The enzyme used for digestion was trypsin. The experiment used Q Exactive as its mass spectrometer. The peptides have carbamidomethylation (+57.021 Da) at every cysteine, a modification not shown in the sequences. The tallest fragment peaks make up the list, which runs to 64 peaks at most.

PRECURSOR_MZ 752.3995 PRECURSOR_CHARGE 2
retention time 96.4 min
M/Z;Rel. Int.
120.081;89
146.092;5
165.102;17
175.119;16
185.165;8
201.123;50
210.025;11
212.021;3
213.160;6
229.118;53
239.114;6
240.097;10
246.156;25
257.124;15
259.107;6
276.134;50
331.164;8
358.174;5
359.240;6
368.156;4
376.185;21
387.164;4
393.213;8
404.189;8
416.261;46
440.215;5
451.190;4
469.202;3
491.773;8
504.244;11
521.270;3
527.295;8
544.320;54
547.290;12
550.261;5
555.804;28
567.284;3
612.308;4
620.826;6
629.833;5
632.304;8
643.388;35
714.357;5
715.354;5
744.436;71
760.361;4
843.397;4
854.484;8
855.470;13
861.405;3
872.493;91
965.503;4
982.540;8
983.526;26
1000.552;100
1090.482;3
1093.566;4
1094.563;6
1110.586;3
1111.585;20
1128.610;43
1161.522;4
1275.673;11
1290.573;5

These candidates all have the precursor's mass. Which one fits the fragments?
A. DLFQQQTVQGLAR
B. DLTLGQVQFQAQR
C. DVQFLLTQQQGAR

Selected: A, DLFQQQTVQGLAR.

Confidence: 99%
Ions assigned: {"120.081": "F immonium", "175.119": "y_1", "201.123": "a_2", "229.118": "b_2", "246.156": "y_2", "257.124": "QQ internal", "276.134": "FQ internal", "358.174": "b_3-H2O", "359.240": "y_3", "376.185": "b_3", "416.261": "y_4", "491.773": "y_9-H2O++", "504.244": "b_4", "527.295": "y_5-NH3", "544.320": "y_5", "555.804": "y_10-H2O++", "629.833": "y_11-NH3++", "632.304": "b_5", "643.388": "y_6", "744.436": "y_7", "760.361": "b_6", "843.397": "b_7-H2O", "854.484": "y_8-H2O", "855.470": "y_8-NH3", "861.405": "b_7", "872.493": "y_8", "982.540": "y_9-H2O", "983.526": "y_9-NH3", "1000.552": "y_9", "1111.585": "y_10-NH3", "1128.610": "y_10", "1275.673": "y_11"}